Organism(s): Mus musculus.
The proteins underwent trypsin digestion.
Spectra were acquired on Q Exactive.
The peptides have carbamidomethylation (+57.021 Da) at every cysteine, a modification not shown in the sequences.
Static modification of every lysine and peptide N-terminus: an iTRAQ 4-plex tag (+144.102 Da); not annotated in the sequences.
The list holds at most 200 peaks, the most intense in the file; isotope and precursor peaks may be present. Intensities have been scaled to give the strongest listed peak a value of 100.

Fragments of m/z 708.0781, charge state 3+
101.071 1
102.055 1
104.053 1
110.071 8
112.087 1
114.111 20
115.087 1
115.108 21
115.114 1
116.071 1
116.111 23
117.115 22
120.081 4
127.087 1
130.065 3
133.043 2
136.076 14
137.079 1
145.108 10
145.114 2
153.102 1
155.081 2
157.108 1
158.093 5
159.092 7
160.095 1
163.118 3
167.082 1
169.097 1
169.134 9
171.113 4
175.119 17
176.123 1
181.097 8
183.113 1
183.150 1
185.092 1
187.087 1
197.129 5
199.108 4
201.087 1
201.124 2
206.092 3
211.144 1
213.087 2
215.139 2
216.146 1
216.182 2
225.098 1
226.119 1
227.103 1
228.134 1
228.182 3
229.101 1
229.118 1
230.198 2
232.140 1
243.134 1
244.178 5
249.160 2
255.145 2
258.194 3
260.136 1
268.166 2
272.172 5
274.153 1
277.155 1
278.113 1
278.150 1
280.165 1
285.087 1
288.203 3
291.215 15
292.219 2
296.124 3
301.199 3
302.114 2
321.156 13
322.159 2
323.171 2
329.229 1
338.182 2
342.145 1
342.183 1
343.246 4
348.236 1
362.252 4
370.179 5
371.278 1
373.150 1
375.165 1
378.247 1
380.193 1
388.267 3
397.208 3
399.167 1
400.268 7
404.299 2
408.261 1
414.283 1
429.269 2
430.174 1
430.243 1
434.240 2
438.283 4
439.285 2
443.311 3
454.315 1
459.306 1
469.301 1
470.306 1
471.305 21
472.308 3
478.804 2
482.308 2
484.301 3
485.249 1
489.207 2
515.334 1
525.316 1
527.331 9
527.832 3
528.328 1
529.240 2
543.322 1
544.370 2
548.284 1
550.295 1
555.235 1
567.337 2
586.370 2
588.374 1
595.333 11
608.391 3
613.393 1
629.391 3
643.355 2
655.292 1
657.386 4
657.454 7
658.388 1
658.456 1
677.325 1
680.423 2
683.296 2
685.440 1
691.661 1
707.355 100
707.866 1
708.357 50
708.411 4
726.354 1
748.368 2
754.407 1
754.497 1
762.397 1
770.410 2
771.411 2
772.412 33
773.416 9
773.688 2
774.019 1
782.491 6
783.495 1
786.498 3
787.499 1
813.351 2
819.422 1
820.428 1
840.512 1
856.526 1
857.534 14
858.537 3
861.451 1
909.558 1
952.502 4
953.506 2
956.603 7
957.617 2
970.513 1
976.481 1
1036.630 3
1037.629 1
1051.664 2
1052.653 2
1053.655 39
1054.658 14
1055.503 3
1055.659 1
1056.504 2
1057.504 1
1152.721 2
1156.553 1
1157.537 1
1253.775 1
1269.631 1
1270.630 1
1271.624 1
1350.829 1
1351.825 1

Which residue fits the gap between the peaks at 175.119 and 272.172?
Difference 97.053, in line with proline (P) (residue mass 97.053).

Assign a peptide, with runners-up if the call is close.
VVGAWDPTVPVAEIKPR
Conf.: 99%
Alternative assignments: n/a

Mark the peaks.
1053.655 -> y8, 772.412 -> b6, 116.111 -> tag reporter, 117.115 -> tag reporter, 115.108 -> tag reporter, 471.305 -> b4, 114.111 -> tag reporter, 175.119 -> y1, 1054.658 -> y8 M+1, 857.534 -> y6, 145.108 -> whole tag, 169.134 -> internal-VP-CO, 527.331 -> y8²⁺, 773.416 -> b6 M+1, 181.097 -> internal-PT-H2O, 159.092 -> imm W, 657.454 -> y4, 400.268 -> b3, 956.603 -> y7, 782.491 -> internal-PVAEIK, 244.178 -> b1, 197.129 -> internal-VP, 272.172 -> y2, 158.093 -> y1-NH3, 657.386 -> b5, 343.246 -> b2, 952.502 -> b8-H2O, 171.113 -> internal-VA, 199.108 -> internal-PT, 786.498 -> y5, 858.537 -> y6 M+1, 443.311 -> a4, 1036.630 -> y8-NH3, 527.832 -> y8²⁺ M+1, 629.391 -> a5, 472.308 -> b4 M+1, 397.208 -> internal-PVAE, 544.370 -> y3, 1152.721 -> y9, 268.166 -> internal-PVA, 215.139 -> internal-EI-CO, 429.269 -> y6²⁺, 586.370 -> internal-AEIK, 302.114 -> internal-WD, 953.506 -> b8-H2O M+1, 201.124 -> internal-TV, 216.182 -> a1, 213.087 -> internal-DP, 478.804 -> y7²⁺, 255.145 -> y2-NH3, 658.456 -> y4 M+1, 102.055 -> imm E, 1350.829 -> y11, 970.513 -> b8, 243.134 -> internal-EI, 783.495 -> internal-PVAEIK M+1, 658.388 -> b5 M+1, 1055.659 -> y8 M+2, 329.229 -> y4²⁺, 112.087 -> imm R-NH3, 430.174 -> internal-GAWD, 185.092 -> internal-DP-CO, 183.113 -> internal-TV-H2O, 840.512 -> y6-NH3, 115.114 -> tag reporter, 515.334 -> internal-EIK, 787.499 -> y5 M+1, 228.134 -> internal-VGA, 176.123 -> y1 M+1, 1037.629 -> y8-NH3 M+1, 160.095 -> imm W M+1, 1253.775 -> y10, 1351.825 -> y11 M+1, 754.407 -> b6-H2O, 157.108 -> y1-H2O, 399.167 -> internal-WDP, 373.150 -> internal-AWD, 201.087 -> internal-AE

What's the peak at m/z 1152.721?
The ion y9 gives the peak at m/z 1152.721; it corresponds to the last 9 residues (VPVAEIKPR), charge 1+.